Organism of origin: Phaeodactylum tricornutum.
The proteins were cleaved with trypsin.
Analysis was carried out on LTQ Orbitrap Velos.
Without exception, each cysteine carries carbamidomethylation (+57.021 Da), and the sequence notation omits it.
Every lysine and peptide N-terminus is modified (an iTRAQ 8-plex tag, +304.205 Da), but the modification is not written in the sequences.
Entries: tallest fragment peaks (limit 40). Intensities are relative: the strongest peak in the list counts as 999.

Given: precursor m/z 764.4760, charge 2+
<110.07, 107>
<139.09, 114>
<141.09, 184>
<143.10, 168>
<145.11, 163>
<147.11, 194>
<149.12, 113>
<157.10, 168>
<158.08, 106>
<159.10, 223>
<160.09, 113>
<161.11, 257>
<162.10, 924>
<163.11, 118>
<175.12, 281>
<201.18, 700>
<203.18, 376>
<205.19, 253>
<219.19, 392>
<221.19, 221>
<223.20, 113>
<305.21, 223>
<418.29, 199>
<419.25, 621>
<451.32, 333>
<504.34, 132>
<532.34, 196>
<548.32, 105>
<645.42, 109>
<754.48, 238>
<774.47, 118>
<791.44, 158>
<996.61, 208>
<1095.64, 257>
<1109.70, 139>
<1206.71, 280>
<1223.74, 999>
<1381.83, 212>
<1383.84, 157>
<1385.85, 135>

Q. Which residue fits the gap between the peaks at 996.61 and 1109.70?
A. They sit 113.09 apart, and that matches leucine or isoleucine (L/I) (residue mass 113.08).

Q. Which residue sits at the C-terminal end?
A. That is lysine (K).

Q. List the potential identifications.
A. NILEFRK
Reliability: highly likely

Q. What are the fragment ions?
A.
- y1+, 451.32
- y3+, 754.48
- y5+, 996.61
- y6+, 1109.70
- b1+, 419.25
- b2+, 532.34
- b3+, 645.42
- b4+, 774.47
- a2+, 504.34
- intact tag, 305.21

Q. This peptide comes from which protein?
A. Proteasome subunit beta (PHATRDRAFT_30003, B7G8Z3), residues 65 to 71.